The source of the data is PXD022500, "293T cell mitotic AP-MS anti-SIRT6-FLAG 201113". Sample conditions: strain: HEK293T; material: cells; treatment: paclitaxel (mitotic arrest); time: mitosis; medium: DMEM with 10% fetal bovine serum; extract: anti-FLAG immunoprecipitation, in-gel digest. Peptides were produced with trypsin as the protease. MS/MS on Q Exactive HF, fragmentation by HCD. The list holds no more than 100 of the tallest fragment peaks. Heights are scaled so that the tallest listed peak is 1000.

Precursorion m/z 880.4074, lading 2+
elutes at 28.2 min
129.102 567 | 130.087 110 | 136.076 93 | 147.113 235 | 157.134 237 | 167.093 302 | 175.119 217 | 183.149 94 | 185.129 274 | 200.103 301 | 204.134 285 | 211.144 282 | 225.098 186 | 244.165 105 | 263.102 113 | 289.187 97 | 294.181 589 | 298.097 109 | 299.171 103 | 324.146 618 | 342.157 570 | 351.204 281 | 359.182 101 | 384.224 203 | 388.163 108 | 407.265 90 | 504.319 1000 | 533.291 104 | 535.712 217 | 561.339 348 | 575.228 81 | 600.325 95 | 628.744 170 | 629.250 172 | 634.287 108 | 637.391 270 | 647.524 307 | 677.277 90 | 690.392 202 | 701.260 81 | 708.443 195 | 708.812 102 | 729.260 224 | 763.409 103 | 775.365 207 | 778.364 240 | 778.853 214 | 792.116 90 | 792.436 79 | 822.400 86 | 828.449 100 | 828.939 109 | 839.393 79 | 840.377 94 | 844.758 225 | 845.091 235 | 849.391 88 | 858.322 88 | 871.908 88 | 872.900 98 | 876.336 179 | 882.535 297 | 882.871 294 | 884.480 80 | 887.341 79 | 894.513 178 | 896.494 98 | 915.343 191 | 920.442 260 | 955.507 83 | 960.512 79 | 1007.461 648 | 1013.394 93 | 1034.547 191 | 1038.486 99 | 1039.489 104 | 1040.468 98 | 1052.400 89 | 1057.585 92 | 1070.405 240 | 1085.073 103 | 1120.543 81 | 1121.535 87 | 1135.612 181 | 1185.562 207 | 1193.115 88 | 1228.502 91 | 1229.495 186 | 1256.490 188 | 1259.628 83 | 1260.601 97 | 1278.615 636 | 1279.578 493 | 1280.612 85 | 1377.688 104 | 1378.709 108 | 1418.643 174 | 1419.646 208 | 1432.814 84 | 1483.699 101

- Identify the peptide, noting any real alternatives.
  GFHC[Carbamidomethyl]ESSAH[Carbamidomethyl]WPIFK, 90%

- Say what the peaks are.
  147.113: y1 | 294.181: y2 | 407.265: y3 | 504.319: y4 | 690.392: y5 | 884.480: y6 | 955.507: y7 | 1418.643: y11 | 778.364: y12^2+ | 342.157: b3 | 876.336: b8 | 1070.405: b9 | 535.712: b9^2+ | 1256.490: b10 | 628.744: b10^2+ | 677.277: b11^2+ | 129.102: y1-H2O | 130.087: y1-NH3 | 324.146: b3-H2O | 858.322: b8-H2O | 1052.400: b9-H2O | 1228.502: a10 | 871.908: precursor-NH3^2+ | 629.250: b10^2+ iso1 | 1419.646: y11 iso1

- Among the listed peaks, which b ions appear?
  b3, b8, b9, b10 and b11.

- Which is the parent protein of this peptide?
  Eukaryotic translation initiation factor 3 subunit B (EIF3B, P55884), residues 417 to 430.